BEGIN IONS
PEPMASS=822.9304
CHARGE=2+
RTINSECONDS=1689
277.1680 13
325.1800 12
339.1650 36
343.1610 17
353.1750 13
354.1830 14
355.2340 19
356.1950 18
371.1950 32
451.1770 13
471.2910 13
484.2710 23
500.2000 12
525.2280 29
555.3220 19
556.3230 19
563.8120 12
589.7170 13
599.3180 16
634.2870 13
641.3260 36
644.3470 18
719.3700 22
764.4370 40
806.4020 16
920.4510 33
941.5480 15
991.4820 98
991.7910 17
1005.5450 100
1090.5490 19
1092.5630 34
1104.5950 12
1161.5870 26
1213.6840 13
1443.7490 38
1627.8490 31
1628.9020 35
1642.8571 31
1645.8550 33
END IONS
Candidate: EAVAIAVANYGDNPIK 90%
Mods: none; Theoretical neutral mass: 1643.8519 Da; Matched intensity: 29%; Cleavages seen: 7 of 15; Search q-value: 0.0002; Neutral mass: 1643.846 Da; Stretches of unproven order: E1-A4, Y10-D12, N13-K16
Matched peaks: 471.2910 -> y(4), 806.4020 -> y(7), 920.4510 -> y(8), 991.4820 -> y(9), 1090.5490 -> y(10), 1161.5870 -> y(11), 371.1950 -> b(4), 484.2710 -> b(5), 355.2340 -> int AVAI, 356.1950 -> int AVAN

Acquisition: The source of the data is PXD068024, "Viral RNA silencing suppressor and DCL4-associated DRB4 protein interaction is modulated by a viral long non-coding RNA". The sample analysed here came from Nicotiana benthamiana. Experimental condition: material: leaf; treatment: TurboID-EYFP-p14 (bait); extract: streptavidin enrichment of biotinylated proteins; dose: 200 µM biotin; time: 40 h post-infiltration plus 6 h biotin; method: timsTOF Pro 2, DDA. For digestion, trypsin was used.